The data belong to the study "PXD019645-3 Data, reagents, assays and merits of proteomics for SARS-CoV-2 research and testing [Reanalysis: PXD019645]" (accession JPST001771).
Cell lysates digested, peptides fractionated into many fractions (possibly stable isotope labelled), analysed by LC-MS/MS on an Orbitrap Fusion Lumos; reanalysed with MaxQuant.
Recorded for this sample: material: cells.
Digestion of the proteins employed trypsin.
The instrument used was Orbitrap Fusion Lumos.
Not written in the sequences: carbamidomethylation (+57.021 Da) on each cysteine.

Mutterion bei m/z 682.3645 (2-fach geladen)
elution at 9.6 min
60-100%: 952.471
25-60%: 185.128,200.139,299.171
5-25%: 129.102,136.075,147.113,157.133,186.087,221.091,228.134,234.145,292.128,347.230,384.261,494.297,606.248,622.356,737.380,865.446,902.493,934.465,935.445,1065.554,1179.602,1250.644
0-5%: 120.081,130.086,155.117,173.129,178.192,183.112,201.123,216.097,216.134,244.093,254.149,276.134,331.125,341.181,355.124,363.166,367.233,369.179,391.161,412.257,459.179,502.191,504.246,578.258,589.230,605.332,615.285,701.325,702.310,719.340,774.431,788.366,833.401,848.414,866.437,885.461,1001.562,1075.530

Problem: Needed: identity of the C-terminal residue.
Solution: Lysine [K].

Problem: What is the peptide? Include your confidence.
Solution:
- LANISQDQFLSK	0.99

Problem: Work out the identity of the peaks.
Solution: 147.113 = y1 +K, 234.145 = y2 +S, 347.230 = y3 +L, 494.297 = y4 +F, 622.356 = y5 +Q, 737.380 = y6 +D, 865.446 = y7 +Q, 952.471 = y8 +S, 1065.554 = y9 +I, 1179.602 = y10 +N, 1250.644 = y11 +A, 185.128 = b2 +LA, 299.171 = b3 +N, 412.257 = b4 +I, 129.102 = y1-18, 130.086 = y1-17, 216.134 = y2-18, 605.332 = y5-17, 848.414 = y7-17, 934.465 = y8-18, 935.445 = y8-17, 157.133 = a2, 384.261 = a4, 173.129 = int. IS-28, 183.112 = int. IS-18, 186.087 = int. AN, 200.139 = int. NI-28, 201.123 = int. IS, 216.097 = int. SQ, 228.134 = int. NI, 244.093 = int. QD, 276.134 = int. QF, 331.125 = int. SQD, 391.161 = int. DQF, 459.179 = int. SQDQ, 504.246 = int. DQFL, 120.081 = imm(F)